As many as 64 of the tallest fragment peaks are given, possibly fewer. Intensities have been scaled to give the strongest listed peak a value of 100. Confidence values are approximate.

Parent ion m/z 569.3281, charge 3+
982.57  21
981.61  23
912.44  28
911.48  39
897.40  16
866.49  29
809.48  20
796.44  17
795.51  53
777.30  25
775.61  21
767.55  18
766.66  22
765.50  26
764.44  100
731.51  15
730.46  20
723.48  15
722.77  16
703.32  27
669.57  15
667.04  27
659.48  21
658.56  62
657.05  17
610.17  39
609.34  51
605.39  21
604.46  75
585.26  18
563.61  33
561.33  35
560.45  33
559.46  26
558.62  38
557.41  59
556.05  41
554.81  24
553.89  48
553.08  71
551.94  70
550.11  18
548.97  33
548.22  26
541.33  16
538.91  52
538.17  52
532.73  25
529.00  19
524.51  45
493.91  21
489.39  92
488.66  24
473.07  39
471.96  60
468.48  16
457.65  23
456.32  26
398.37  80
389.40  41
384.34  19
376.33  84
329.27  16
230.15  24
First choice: [+229.1629]-TLLTHFC[+57.0215]DLK[+229.1629], confident, 99%
Mods: a TMT 6/10/11-plex tag on the N-terminus, carbamidomethylation on C7 and a TMT 6/10/11-plex tag on K10
Formula: C72[13C]8H130N16[15N]2O20S
Precursor error: -0.8 ppm
Intensity explained: 46%
Bond coverage: 7 of 9
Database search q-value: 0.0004
Protein: Sorting nexin-25 (SNX25, Q9H3E2)
Protein positions: 66-75
Neutral mass: 1704.962 Da
Stretches of unproven order: T1-L3
Peak identities: 764.44 [y4+]; 489.39 [y2+]; 376.33 [y1+]; 398.37 [b5++]; 604.46 [y3+]; 551.94 [b7++]; 658.56 [b4+]; 471.96 [b6++]; 557.41 [b3+]; 795.51 [b5+]; 609.34 [b8++]; 911.48 [y5+]; 563.61 [parent-H2O+++]; 912.44 [y5+ isotope]; 456.32 [y5++]; 765.50 [y4+ isotope]; 605.39 [y3+ isotope]; 659.48 [b4+ isotope]; 657.05 [b9-H2O++]; 796.44 [b5+ isotope]

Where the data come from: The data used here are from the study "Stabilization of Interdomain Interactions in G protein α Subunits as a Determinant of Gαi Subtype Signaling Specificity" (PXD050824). Origin (species): Homo sapiens. Protease used: trypsin. These are CID spectra acquired on Orbitrap Fusion. Expect fragment mass errors of up to 0.5 m/z.